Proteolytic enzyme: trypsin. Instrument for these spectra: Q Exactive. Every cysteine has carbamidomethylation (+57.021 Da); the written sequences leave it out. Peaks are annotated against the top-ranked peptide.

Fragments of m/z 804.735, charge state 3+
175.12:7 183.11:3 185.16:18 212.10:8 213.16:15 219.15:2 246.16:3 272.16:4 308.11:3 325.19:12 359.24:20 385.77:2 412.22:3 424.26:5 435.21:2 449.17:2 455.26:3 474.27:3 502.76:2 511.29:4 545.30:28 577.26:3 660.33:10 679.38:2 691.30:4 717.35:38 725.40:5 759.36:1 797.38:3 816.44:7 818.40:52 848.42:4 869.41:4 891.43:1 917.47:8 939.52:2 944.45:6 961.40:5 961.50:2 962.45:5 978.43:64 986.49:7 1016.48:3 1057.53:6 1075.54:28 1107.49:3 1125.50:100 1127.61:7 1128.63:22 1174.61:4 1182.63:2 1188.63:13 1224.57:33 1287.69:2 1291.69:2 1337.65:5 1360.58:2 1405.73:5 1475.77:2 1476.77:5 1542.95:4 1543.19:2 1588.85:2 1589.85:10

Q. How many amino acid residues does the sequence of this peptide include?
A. Residue count: 22.

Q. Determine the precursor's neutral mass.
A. The neutral mass is 2411.183 Da, from (m/z − 1.00728) × 3.

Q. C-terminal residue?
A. That is arginine (R).

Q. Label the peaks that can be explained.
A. 175.12 (y(1)+) | 246.16 (y(2)+) | 359.24 (y(3)+) | 474.27 (y(4)+) | 545.30 (y(5)+) | 660.33 (y(6)+) | 717.35 (y(7)+) | 818.40 (y(8)+) | 978.43 (y(9)+) | 1125.50 (y(10)+) | 1224.57 (y(11)+) | 1337.65 (y(12)+) | 917.47 (b(8)+) | 502.76 (b(9)++) | 1075.54 (b(10)+) | 1188.63 (b(11)+) | 1287.69 (b(12)+) | 848.42 (b(15)++) | 961.40 (y(9)-NH3+) | 1107.49 (y(10)-H2O+) | 986.49 (b(9)-H2O+) | 1057.53 (b(10)-H2O+) | 272.16 (int ISA) | 308.11 (int FC) | 449.17 (int DEGF)

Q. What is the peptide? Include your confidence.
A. INKDEGFISALVFCTGDADIAR, 99%
Probable co-eluting peptide: IVVSPNLVIANYPTLHNFGLTK, 3+, precursor 804.12. Ions: 213.16 (b(2)+) | 679.38 (y(6)+) | 816.44 (y(7)+) | 1127.61 (y(10)+) | 1475.77 (y(13)+) | 1588.85 (y(14)+)